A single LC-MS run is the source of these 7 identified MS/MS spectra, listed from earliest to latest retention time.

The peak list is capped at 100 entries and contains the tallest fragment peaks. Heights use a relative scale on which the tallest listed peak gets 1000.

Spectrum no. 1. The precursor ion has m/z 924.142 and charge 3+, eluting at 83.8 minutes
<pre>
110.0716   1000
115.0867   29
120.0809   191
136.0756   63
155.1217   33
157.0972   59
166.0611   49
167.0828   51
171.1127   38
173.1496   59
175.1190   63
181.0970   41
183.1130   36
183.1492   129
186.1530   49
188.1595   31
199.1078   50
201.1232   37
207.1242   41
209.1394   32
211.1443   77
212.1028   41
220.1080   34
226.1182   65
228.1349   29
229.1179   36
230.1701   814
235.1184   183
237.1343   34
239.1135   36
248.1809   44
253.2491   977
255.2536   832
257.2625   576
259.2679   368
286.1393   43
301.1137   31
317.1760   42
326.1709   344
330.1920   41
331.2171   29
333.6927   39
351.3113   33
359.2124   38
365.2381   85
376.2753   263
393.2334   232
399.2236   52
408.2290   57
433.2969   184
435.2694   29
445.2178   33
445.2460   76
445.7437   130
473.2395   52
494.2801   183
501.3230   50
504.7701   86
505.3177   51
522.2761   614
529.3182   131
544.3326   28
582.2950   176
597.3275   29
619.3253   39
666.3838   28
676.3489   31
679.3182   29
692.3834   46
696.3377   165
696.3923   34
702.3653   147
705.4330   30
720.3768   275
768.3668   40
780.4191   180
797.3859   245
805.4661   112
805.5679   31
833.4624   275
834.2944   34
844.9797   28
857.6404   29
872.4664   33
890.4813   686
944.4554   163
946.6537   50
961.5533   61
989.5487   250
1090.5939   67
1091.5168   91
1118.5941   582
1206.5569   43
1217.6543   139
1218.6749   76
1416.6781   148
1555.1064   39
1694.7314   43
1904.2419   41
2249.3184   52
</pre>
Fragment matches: [(376.2753, "y1 +K[+229.1629]"), (433.2969, "y2 +G"), (582.2950, "y3 +C[+45.9877]"), (696.3377, "y4 +N"), (797.3859, "y5 +T"), (944.4554, "y6 +F"), (1091.5168, "y7 +F"), (1206.5569, "y8 +D"), (1416.6781, "y10 +PL"), (393.2334, "b1 +[+229.1629]-Y"), (522.2761, "b2 +E"), (619.3253, "b3 +P"), (720.3768, "b4 +T"), (833.4624, "b5 +I"), (890.4813, "b6 +G"), (989.5487, "b7 +V"), (1118.5941, "b8 +E"), (1217.6543, "b9 +V"), (679.3182, "y4-NH3"), (768.3668, "y11-H2O²⁺"), (702.3653, "b4-H2O"), (872.4664, "b6-H2O"), (365.2381, "a1"), (494.2801, "a2"), (692.3834, "a4"), (805.4661, "a5"), (961.5533, "a7"), (1090.5939, "a8"), (157.0972, "int(GV)"), (171.1127, "int(IG)"), (181.0970, "int(PT-H2O)"), (183.1492, "int(PL-CO)"), (199.1078, "int(PT)"), (201.1232, "int(VE-CO)"), (207.1242, "int(HP-CO)"), (209.1394, "int(VH-CO)"), (211.1443, "int(PL)"), (229.1179, "int(VE)"), (235.1184, "int(HP)"), (237.1343, "int(VH)"), (286.1393, "int(GVE)"), (326.1709, "int(PLD)"), (399.2236, "int(IGVE)"), (473.2395, "int(PLDF)"), (597.3275, "int(PTIGVE)"), (110.0716, "imm H"), (120.0809, "imm F"), (136.0756, "imm Y"), (230.1701, "cleaved tag")]
First choice: [+229.1629]-YEPTIGVEVHPLDFFTNC[+45.9877]GK[+229.1629], probability 90%
Neutral mass: 2769.404 Da

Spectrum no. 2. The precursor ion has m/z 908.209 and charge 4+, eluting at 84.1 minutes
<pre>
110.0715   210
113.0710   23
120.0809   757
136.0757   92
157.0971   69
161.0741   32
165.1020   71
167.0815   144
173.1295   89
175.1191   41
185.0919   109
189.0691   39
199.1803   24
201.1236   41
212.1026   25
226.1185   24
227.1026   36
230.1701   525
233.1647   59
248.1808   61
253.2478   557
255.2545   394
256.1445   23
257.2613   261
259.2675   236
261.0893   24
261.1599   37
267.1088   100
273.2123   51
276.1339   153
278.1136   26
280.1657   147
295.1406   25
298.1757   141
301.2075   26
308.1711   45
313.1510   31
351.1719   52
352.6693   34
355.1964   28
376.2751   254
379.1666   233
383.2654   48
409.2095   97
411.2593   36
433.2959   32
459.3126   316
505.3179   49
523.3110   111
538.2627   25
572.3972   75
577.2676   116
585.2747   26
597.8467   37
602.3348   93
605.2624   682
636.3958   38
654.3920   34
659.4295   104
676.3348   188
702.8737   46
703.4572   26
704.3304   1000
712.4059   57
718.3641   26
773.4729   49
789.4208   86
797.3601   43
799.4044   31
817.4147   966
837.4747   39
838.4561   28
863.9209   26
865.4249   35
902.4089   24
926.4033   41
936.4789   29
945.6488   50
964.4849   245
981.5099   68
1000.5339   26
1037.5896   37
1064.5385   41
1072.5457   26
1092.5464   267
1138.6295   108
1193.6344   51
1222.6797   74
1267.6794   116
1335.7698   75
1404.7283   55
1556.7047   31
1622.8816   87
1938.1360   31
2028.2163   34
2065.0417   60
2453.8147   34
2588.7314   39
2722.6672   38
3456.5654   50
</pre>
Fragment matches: [(376.2751, "y1 +K[+229.1629]"), (523.3110, "y2 +M[+15.9949]"), (636.3958, "y3 +I"), (837.4747, "y5 +NS"), (1000.5339, "y6 +Y"), (379.1666, "b1 +[+229.1629]-C[+45.9877]"), (605.2624, "b3 +PE"), (704.3304, "b4 +V"), (817.4147, "b5 +L"), (964.4849, "b6 +F"), (1092.5464, "b7 +Q"), (459.3126, "y2-CH4SO"), (572.3972, "y3-CH4SO"), (659.4295, "y4-CH4SO"), (773.4729, "y5-CH4SO"), (1037.5896, "y7-CH4SO"), (1138.6295, "y8-CH4SO"), (1267.6794, "y9-CH4SO"), (1404.7283, "y10-CH4SO"), (799.4044, "b5-H2O"), (351.1719, "a1"), (577.2676, "a3"), (676.3348, "a4"), (789.4208, "a5"), (157.0971, "int(PS-CO)"), (161.0741, "int(GM-CO)"), (167.0815, "int(PS-H2O)"), (173.1295, "int(SL-CO)"), (185.0919, "int(PS)"), (189.0691, "int(GM)"), (201.1236, "int(SL)"), (226.1185, "int(QP)"), (227.1026, "int(PE)"), (233.1647, "int(LF-CO)"), (261.0893, "int(ME)"), (261.1599, "int(LF)"), (267.1088, "int(HE)"), (276.1339, "int(FQ)"), (278.1136, "int(YN)"), (280.1657, "int(PSL-H2O)"), (295.1406, "int(QPS-H2O)"), (298.1757, "int(PSL)"), (308.1711, "int(GIH)"), (313.1510, "int(QPS)"), (411.2593, "int(PSLI)"), (110.0715, "imm H"), (120.0809, "imm F"), (136.0757, "imm Y"), (230.1701, "cleaved tag")]
First choice: [+229.1629]-C[+45.9877]PEVLFQPSLIGMEATGIHETTYNSIM[+15.9949]K[+229.1629], probability 90%
Neutral mass: 3628.807 Da

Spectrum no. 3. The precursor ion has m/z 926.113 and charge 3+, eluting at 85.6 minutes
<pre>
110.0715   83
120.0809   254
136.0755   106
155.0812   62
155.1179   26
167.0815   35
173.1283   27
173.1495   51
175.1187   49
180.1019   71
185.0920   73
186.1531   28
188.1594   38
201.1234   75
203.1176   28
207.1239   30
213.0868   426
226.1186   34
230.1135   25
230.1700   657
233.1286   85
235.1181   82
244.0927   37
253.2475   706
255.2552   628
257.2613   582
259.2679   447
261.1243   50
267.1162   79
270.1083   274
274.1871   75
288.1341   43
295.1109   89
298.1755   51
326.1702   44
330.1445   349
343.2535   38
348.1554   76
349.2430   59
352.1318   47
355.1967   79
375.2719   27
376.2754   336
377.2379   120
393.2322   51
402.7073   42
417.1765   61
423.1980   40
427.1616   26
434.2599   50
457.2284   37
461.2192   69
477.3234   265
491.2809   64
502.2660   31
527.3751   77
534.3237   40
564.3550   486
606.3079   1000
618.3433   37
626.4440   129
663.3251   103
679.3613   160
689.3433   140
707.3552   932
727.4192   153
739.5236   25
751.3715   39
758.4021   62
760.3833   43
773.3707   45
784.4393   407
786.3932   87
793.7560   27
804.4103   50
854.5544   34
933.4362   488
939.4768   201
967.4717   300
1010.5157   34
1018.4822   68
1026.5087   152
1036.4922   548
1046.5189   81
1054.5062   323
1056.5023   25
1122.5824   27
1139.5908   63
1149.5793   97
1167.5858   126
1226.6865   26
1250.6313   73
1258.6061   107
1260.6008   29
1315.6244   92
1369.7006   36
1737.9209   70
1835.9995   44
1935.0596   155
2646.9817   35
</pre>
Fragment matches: [(376.2754, "y1 +K[+229.1629]"), (477.3234, "y2 +T"), (564.3550, "y3 +S"), (727.4192, "y4 +Y"), (784.4393, "y5 +G"), (933.4362, "y6 +C[+45.9877]"), (1046.5189, "y7 +I"), (1258.6061, "y9 +PD"), (1315.6244, "y10 +G"), (377.2379, "b1 +[+229.1629]-F"), (434.2599, "b2 +G"), (491.2809, "b3 +G"), (606.3079, "b4 +D"), (707.3552, "b5 +T"), (804.4103, "b6 +P"), (967.4717, "b7 +Y"), (1054.5062, "b8 +S"), (1167.5858, "b9 +I"), (689.3433, "b5-H2O"), (786.3932, "b6-H2O"), (1036.4922, "b8-H2O"), (1149.5793, "b9-H2O"), (1250.6313, "b10-CH4SO"), (349.2430, "a1"), (679.3613, "a5"), (939.4768, "a7"), (1026.5087, "a8"), (1139.5908, "a9"), (155.0812, "int(GP)"), (173.1283, "int(SI-CO)"), (185.0920, "int(PD-CO)"), (201.1234, "int(SI)"), (213.0868, "int(PD)"), (233.1286, "int(PY-CO)"), (261.1243, "int(PY)"), (267.1162, "int(M[+15.9949]F-CO)"), (270.1083, "int(GPD)"), (295.1109, "int(M[+15.9949]F)"), (326.1702, "int(PDI)"), (330.1445, "int(PYS-H2O)"), (348.1554, "int(PYS)"), (352.1318, "int(M[+15.9949]FG)"), (417.1765, "int(FGPD)"), (120.0809, "imm F"), (136.0755, "imm Y"), (230.1700, "cleaved tag")]
First choice: [+229.1629]-FGGDTPYSIM[+15.9949]FGPDIC[+45.9877]GYSTK[+229.1629], probability 90%
Neutral mass: 2775.317 Da

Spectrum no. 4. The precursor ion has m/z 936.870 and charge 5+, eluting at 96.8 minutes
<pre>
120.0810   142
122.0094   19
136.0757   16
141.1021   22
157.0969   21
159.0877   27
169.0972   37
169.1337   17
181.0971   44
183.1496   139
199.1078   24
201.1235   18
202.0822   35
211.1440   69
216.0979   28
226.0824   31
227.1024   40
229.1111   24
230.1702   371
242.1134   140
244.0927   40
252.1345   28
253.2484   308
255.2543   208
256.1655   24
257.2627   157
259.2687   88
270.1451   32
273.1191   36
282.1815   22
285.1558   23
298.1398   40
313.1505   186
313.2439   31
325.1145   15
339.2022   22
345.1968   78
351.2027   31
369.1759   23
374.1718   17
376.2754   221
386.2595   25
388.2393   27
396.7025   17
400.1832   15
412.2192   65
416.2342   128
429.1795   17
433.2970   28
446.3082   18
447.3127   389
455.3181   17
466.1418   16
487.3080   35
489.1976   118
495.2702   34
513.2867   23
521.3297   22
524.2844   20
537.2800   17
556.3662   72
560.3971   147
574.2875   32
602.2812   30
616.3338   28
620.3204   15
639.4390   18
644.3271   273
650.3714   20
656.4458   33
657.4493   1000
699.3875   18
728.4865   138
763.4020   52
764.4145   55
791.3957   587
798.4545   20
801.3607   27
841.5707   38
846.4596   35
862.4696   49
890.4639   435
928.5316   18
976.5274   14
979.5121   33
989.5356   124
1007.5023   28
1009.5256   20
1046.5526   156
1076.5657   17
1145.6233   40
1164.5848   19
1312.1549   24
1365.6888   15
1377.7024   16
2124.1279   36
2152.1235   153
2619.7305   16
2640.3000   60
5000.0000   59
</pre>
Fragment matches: [(376.2754, "y1 +K[+229.1629]"), (447.3127, "y2 +A"), (560.3971, "y3 +L"), (657.4493, "y4 +P"), (728.4865, "y5 +A"), (841.5707, "y6 +L"), (345.1968, "b1 +[+229.1629]-D"), (416.2342, "b2 +A"), (513.2867, "b3 +P"), (644.3271, "b4 +M"), (791.3957, "b5 +F"), (890.4639, "b6 +V"), (989.5356, "b7 +V"), (1046.5526, "b8 +G"), (1145.6233, "b9 +V"), (2152.1235, "b15"), (1076.5657, "b15²⁺"), (2640.3000, "b19"), (639.4390, "y4-H2O"), (388.2393, "a2"), (616.3338, "a4"), (763.4020, "a5"), (862.4696, "a6"), (2124.1279, "a15"), (141.1021, "int(AP-CO)"), (157.0969, "int(VG)"), (169.0972, "int(AP)"), (183.1496, "int(PL-CO)"), (199.1078, "int(PE-CO)"), (201.1235, "int(IS)"), (202.0822, "int(SN)"), (211.1440, "int(PL)"), (216.0979, "int(TN)"), (226.0824, "int(NE-H2O)"), (227.1024, "int(PE)"), (244.0927, "int(NE)"), (256.1655, "int(VVG)"), (273.1191, "int(SNA)"), (282.1815, "int(LAP)"), (374.1718, "int(PEF)"), (400.1832, "int(GVNE)"), (455.3181, "int(K[+229.1629]P)"), (466.1418, "int(C[+45.9877]TTN)"), (489.1976, "int(PEFD)"), (521.3297, "int(YK[+229.1629])"), (602.2812, "int(PEFDI)"), (650.3714, "int(EYK[+229.1629])"), (764.4145, "int(NEYK[+229.1629])"), (120.0810, "imm F"), (136.0757, "imm Y"), (230.1702, "cleaved tag")]
First choice: [+229.1629]-DAPMFVVGVNENEYK[+229.1629]PEFDIISNASC[+45.9877]TTNC[+45.9877]LAPLAK[+229.1629], probability 90%
Neutral mass: 4679.314 Da

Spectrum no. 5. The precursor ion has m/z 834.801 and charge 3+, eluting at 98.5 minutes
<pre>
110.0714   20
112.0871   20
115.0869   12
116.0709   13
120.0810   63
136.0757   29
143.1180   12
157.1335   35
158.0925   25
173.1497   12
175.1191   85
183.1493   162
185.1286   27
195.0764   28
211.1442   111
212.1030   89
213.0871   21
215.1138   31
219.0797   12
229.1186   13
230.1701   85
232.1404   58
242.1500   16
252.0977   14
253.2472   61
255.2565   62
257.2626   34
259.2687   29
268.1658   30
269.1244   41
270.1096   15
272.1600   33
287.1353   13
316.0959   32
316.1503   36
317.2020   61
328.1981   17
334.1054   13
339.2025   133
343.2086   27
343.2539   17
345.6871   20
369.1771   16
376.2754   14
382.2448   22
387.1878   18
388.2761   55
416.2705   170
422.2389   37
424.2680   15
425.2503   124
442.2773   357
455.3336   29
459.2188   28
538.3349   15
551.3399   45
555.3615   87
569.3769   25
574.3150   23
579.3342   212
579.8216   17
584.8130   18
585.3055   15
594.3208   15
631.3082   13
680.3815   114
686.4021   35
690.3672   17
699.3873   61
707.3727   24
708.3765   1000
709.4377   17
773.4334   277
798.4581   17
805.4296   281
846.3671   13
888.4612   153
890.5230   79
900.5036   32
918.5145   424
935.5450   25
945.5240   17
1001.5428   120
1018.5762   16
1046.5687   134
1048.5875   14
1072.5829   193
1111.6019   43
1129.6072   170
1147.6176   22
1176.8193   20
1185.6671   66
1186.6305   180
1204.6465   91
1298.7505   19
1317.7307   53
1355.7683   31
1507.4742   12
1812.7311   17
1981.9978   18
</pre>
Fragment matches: [(175.1191, "y1 +R"), (232.1404, "y2 +G"), (442.2773, "y4 +PI"), (555.3615, "y5 +I"), (686.4021, "y6 +M"), (773.4334, "y7 +S"), (888.4612, "y8 +D"), (1001.5428, "y9 +I"), (1072.5829, "y10 +A"), (1185.6671, "y11 +I"), (1298.7505, "y12 +L"), (1355.7683, "y13 +G"), (317.2020, "b1 +[+229.1629]-S"), (416.2705, "b2 +V"), (579.3342, "b3 +Y"), (708.3765, "b4 +E"), (805.4296, "b5 +P"), (918.5145, "b6 +L"), (1046.5687, "b7 +Q"), (1147.6176, "b8 +T"), (1204.6465, "b9 +G"), (1317.7307, "b10 +L"), (158.0925, "y1-NH3"), (215.1138, "y2-NH3"), (328.1981, "y3-NH3"), (424.2680, "y4-H2O"), (425.2503, "y4-NH3"), (538.3349, "y5-NH3"), (690.3672, "b4-H2O"), (900.5036, "b6-H2O"), (1129.6072, "b8-H2O"), (1186.6305, "b9-H2O"), (388.2761, "a2"), (551.3399, "a3"), (680.3815, "a4"), (890.5230, "a6"), (1018.5762, "a7"), (157.1335, "int(IA-CO)"), (183.1493, "int(PL-CO)"), (185.1286, "int(IA)"), (211.1442, "int(PL)"), (219.0797, "int(SM)"), (229.1186, "int(ID)"), (242.1500, "int(LQ)"), (268.1658, "int(PIG)"), (269.1244, "int(QTG-H2O)"), (272.1600, "int(TGL)"), (287.1353, "int(QTG)"), (316.0959, "int(DSM-H2O)"), (316.1503, "int(IDS)"), (334.1054, "int(DSM)"), (339.2025, "int(PLQ)"), (387.1878, "int(AIDS)"), (112.0871, "imm R-NH3"), (136.0757, "imm Y"), (230.1701, "cleaved tag")]
First choice: [+229.1629]-SVYEPLQTGLIAIDSMIPIGR, probability 99%
Calculated mass: 2501.3766 Da
Backbone bonds with an ion: 19 of 20
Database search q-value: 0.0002
Neutral mass: 2501.381 Da

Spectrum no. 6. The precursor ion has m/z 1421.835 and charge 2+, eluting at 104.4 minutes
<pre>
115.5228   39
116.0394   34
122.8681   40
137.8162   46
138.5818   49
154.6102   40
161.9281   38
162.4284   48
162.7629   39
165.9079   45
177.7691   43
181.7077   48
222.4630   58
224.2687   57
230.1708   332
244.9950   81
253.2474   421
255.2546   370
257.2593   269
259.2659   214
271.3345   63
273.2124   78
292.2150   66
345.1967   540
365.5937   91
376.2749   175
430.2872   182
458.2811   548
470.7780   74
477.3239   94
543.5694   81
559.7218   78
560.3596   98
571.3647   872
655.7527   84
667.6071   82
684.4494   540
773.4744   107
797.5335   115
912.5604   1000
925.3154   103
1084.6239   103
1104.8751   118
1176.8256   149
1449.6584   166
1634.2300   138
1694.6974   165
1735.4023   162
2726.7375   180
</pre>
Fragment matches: [(376.2749, "y1 +K[+229.1629]"), (477.3239, "y2 +T"), (345.1967, "b1 +[+229.1629]-D"), (458.2811, "b2 +I"), (571.3647, "b3 +L"), (684.4494, "b4 +L"), (797.5335, "b5 +L"), (912.5604, "b6 +D"), (560.3596, "y3-CH4SO"), (773.4744, "y6-CH4SO"), (430.2872, "a2"), (230.1708, "cleaved tag")]
First choice: [+229.1629]-DILLLDVAPLTLGIETVGGVM[+15.9949]TK[+229.1629], probability 90%
Calculated mass: 2841.6543 Da
Backbone bonds with an ion: 8 of 22
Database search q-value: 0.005
Neutral mass: 2841.655 Da

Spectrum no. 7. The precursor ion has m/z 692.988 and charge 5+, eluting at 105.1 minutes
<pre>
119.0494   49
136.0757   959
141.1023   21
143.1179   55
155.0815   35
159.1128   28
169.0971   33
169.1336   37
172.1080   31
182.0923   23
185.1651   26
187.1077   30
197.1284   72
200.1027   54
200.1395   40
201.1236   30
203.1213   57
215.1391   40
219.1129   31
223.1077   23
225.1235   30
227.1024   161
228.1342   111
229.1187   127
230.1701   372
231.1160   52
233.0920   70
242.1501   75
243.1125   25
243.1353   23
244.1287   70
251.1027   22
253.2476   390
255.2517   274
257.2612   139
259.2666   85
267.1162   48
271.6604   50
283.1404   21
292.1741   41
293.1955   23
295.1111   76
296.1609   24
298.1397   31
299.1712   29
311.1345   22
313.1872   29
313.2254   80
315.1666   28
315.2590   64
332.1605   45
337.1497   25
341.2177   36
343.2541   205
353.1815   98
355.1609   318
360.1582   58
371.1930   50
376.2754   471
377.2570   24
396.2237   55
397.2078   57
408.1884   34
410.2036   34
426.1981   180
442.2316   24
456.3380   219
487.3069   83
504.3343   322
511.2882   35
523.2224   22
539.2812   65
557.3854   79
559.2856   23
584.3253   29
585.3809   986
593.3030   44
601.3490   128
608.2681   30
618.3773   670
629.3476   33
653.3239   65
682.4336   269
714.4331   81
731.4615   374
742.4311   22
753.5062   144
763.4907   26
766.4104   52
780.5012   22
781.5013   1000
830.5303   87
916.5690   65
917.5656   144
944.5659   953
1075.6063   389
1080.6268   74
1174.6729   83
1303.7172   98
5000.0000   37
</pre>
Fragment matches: [(376.2754, "y1 +K[+229.1629]"), (504.3343, "y2 +Q"), (618.3773, "y3 +N"), (731.4615, "y4 +L"), (830.5303, "y5 +V"), (917.5656, "y6 +S"), (1080.6268, "y7 +Y"), (343.2541, "b1 +[+229.1629]-L"), (456.3380, "b2 +L"), (585.3809, "b3 +E"), (682.4336, "b4 +P"), (781.5013, "b5 +V"), (944.5659, "b6 +Y"), (1075.6063, "b7 +M"), (1174.6729, "b8 +V"), (1303.7172, "b9 +E"), (487.3069, "y2-NH3"), (601.3490, "y3-NH3"), (714.4331, "y4-NH3"), (763.4907, "b5-H2O"), (315.2590, "a1"), (557.3854, "a3"), (753.5062, "a5"), (916.5690, "a6"), (141.1023, "int(AP-CO)"), (159.1128, "int(SV-CO)"), (169.0971, "int(AP)"), (169.1336, "int(PV-CO)"), (172.1080, "int(QA-CO)"), (187.1077, "int(SV)"), (197.1284, "int(PV)"), (200.1027, "int(QA)"), (200.1395, "int(LN-CO)"), (201.1236, "int(VE-CO)"), (203.1213, "int(MV-CO)"), (215.1391, "int(LE-CO)"), (223.1077, "int(YS-CO)"), (225.1235, "int(LE-H2O)"), (227.1024, "int(EP)"), (228.1342, "int(LN)"), (229.1187, "int(VE)"), (231.1160, "int(MV)"), (233.0920, "int(YS-H2O)"), (242.1501, "int(IQ)"), (243.1353, "int(LE)"), (251.1027, "int(YS)"), (267.1162, "int(YM-CO)"), (295.1111, "int(YM)"), (298.1397, "int(APE)"), (299.1712, "int(ALGG)"), (313.1872, "int(IQA)"), (337.1497, "int(PEQ-H2O)"), (341.2177, "int(LGGI)"), (353.1815, "int(EIQ-H2O)"), (355.1609, "int(PEQ)"), (360.1582, "int(MVE)"), (371.1930, "int(EIQ)"), (426.1981, "int(QAPE)"), (442.2316, "int(EIQA)"), (523.2224, "int(YMVE)"), (539.2812, "int(PEQAL)"), (136.0757, "imm Y"), (230.1701, "cleaved tag")]
First choice: [+229.1629]-LLEPVYMVEIQAPEQALGGIYSVLNQK[+229.1629], probability 99%
Calculated mass: 3459.9093 Da
Backbone bonds with an ion: 16 of 26
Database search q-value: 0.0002
Neutral mass: 3459.904 Da

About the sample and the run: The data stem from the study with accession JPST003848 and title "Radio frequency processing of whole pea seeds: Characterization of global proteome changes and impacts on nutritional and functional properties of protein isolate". Organism: Lathyrus oleraceus subsp. oleraceus. Conditions of this sample: material: seed protein isolate. Proteins were subjected to digestion with trypsin. Acquisition was done on Q Exactive.